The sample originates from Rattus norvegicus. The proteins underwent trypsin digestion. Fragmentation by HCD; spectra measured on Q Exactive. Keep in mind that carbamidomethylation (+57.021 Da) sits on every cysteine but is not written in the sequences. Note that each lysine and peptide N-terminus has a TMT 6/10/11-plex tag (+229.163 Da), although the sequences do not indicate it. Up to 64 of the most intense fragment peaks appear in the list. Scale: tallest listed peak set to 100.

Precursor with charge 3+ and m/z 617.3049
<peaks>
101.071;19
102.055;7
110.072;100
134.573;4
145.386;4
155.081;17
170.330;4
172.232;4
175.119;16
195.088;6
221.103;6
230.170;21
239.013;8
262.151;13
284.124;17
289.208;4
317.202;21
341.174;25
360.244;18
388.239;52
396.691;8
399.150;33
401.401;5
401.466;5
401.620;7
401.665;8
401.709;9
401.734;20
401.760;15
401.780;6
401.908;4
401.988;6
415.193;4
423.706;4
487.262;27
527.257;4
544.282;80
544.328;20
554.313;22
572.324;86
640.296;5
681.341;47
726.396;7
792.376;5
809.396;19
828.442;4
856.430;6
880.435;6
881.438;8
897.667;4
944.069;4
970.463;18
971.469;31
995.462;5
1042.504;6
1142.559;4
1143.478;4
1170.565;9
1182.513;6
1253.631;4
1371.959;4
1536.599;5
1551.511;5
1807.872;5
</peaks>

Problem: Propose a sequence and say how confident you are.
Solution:
- SAPSPGEDAQHGPQSR (0.99)

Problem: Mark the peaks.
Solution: 175.119 -> y1, 262.151 -> y2, 487.262 -> y4, 544.282 -> y5, 681.341 -> y6, 341.174 -> y6++, 809.396 -> y7, 880.435 -> y8, 995.462 -> y9, 317.202 -> b1, 388.239 -> b2, 572.324 -> b4, 726.396 -> b6, 970.463 -> b8, 527.257 -> y5-NH3, 792.376 -> y7-NH3, 396.691 -> y7-NH3++, 554.313 -> b4-H2O, 289.208 -> a1, 360.244 -> a2, 544.328 -> a4, 155.081 -> int PG, 195.088 -> int HG, 284.124 -> int PGE, 399.150 -> int PGED, 101.071 -> Q immonium, 102.055 -> E immonium, 110.072 -> H immonium, 230.170 -> intact tag

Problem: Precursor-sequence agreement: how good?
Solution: Computed m/z 617.3045, giving +0.6 ppm error.

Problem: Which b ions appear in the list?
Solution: b1, b2, b4, b6 and b8.

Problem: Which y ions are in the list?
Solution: y1, y2, y4, y5, y6, y7, y8 and y9.

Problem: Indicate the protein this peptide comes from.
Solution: Procollagen C-endopeptidase enhancer 1 (Pcolce, O08628), residues 281 to 296.